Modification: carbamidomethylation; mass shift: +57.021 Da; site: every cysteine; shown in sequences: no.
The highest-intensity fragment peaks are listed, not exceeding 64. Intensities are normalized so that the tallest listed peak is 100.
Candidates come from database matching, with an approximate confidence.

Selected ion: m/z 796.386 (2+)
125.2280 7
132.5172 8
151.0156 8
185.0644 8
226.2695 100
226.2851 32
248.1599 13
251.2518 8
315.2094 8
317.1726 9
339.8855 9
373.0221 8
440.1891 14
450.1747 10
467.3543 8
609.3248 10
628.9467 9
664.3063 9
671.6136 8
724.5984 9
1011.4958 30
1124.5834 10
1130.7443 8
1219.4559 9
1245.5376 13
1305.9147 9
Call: GDASHLATTEFDVTK
Confidence: very likely, 90%
Chemical formula: C68H106N18O26 | Order taken from the database: G1-H5, A7-E10, F11-D12, T14-K15
Ion assignments:
  248.1599 y2
  450.1747 b5-H2O
  609.3248 y5
  1011.4958 y9
  1124.5834 y10
  1245.5376 b12

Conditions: The study's record names Synechocystis sp. PCC 6803 and Chlamydomonas reinhardtii. Experimental condition: extract: co-immunoprecipitation eluate, in-gel trypsin digest. Digestion enzyme: trypsin. Fragmentation: HCD.